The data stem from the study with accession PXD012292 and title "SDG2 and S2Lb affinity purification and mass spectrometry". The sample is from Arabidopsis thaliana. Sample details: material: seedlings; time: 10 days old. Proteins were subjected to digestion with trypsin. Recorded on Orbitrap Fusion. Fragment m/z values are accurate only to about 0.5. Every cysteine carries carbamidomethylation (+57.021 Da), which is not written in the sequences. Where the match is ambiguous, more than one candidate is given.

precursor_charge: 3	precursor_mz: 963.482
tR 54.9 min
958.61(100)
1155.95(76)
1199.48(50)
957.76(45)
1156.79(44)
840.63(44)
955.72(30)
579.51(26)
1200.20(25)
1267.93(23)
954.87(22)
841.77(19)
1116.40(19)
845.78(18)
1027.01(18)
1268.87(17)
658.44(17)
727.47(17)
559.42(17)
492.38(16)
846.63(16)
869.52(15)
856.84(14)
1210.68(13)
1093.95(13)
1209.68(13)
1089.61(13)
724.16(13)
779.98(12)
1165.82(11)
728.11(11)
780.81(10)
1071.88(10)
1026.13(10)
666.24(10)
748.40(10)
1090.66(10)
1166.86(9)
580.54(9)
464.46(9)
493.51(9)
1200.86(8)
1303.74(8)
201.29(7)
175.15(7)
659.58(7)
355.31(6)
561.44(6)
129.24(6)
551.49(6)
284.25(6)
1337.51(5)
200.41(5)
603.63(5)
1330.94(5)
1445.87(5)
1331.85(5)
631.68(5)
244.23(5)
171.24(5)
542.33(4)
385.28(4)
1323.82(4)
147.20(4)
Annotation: 171.24 b2, 175.15 y1, 244.23 y2-H2O, 284.25 b3, 355.31 b4, 464.46 a5, 492.38 b5, 542.33 y5-NH3, 551.49 a6, 559.42 y5, 561.44 b6-H2O, 579.51 b6, 580.54 b6 isotope, 658.44 y6, 659.58 y6 isotope, 666.24 y12++, 779.98 b14++, 840.63 y15++, 845.78 y22+++, 869.52 y8-H2O or y23+++, 957.76 precursor-H2O+++, 1071.88 y18++, 1089.61 y10, 1090.66 y10 isotope, 1116.40 b20++, 1155.95 y20++, 1165.82 b21++, 1199.48 y21++, 1209.68 b11, 1267.93 y22++, 1330.94 y12, 1331.85 y12 isotope, 1445.87 y13
Best match: IGIAHSPAWFEPHDLKDSNDVPTVSR
Conf.: 0.99
Modified residues: none; Theoretical neutral mass: 2887.4253 Da; Matched intensity: 52%; Bonds covered: 13 of 25; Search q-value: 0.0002; Observed mass: 2887.424 Da; Order not shown by the fragments: I1-G2, P7-A8, W9-E11, P12-H13, L15-K16, D17-D20, P22-S25